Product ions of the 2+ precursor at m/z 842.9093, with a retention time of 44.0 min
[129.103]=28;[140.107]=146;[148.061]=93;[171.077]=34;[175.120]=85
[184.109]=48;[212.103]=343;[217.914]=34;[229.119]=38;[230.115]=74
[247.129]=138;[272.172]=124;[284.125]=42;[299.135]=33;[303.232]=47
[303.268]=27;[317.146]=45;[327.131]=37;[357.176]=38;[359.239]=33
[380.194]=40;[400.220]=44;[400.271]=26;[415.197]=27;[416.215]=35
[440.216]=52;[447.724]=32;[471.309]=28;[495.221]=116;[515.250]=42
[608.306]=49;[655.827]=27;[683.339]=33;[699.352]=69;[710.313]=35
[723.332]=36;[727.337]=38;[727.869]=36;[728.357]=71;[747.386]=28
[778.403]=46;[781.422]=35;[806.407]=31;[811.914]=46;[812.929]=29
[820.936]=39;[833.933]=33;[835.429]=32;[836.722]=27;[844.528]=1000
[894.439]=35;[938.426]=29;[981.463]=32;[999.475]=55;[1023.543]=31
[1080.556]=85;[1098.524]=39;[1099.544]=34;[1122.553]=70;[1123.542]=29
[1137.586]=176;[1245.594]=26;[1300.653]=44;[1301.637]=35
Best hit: IDPNPADSQK[+56.0262]STQVE
Chance of being right: 40%
Alternatives: something unlisted (60%)
Neutral mass: 1683.804 Da
Explained peaks: y1 (148.06), b2 (229.12), y2 (247.13), y3-H2O (357.18), b4 (440.22), b6 (608.31), b12++ (655.83), b7 (723.33), y6 (747.39), b9 (938.43), b10 (1122.55), y11 (1245.59)

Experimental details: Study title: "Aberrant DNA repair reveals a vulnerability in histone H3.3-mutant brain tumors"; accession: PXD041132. Material from Homo sapiens was analysed. Recorded for this sample: strain: U2OS; material: cells (histone gel bands from total extract). The protease used was trypsin. The instrument was Q Exactive HF, and the fragmentation method was HCD.